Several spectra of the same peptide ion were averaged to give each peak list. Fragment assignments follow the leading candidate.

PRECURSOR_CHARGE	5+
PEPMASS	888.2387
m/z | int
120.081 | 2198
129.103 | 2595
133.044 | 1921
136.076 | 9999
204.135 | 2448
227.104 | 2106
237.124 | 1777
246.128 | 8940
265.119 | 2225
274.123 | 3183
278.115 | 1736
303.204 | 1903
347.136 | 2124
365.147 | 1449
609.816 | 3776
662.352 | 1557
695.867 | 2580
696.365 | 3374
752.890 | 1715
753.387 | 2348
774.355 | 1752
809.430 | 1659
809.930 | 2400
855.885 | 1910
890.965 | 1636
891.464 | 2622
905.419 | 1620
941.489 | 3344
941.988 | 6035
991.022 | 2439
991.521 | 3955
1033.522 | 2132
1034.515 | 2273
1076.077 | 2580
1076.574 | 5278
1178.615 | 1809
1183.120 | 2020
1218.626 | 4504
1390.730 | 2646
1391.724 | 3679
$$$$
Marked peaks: 204.135 (y2+); 303.204 (y3+); 1033.522 (y10+); 1390.730 (y13+); 695.867 (y13++); 752.890 (y14++); 809.430 (y15++); 890.965 (y16++); 941.489 (y17++); 991.022 (y18++); 1076.077 (y20++); 274.123 (b2+); 774.355 (b14++); 855.885 (b15++); 905.419 (b16++); 129.103 (y1-H2O+); 133.044 (a1+); 246.128 (a2+); 237.124 (TY-CO internal); 265.119 (TY internal); 278.115 (YN internal); 347.136 (YNS-H2O internal); 365.147 (YNS internal); 120.081 (immonium F); 136.076 (immonium Y); 696.365 (y13++ 13C); 753.387 (y14++ 13C); 809.930 (y15++ 13C); 891.464 (y16++ 13C); 941.988 (y17++ 13C); 991.521 (y18++ 13C); 1034.515 (y10+ 13C); 1076.574 (y20++ 13C); 1391.724 (y13+ 13C)
Top candidate: C[Carbamidomethyl]IN[Deamidated]GITANKEVC[Carbamidomethyl]EGYVYNSIGIVTYLNPFIGHHNGDIVGK 75%; or C[Carbamidomethyl]INGITAN[Deamidated]KEVC[Carbamidomethyl]EGYVYNSIGIVTYLNPFIGHHNGDIVGK 10%; or another sequence or form 15%
Source protein: Aspartate ammonia-lyase (aspA, P0AC38) | Organism: Escherichia coli

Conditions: This one is from Escherichia coli. Dissociation method: HCD.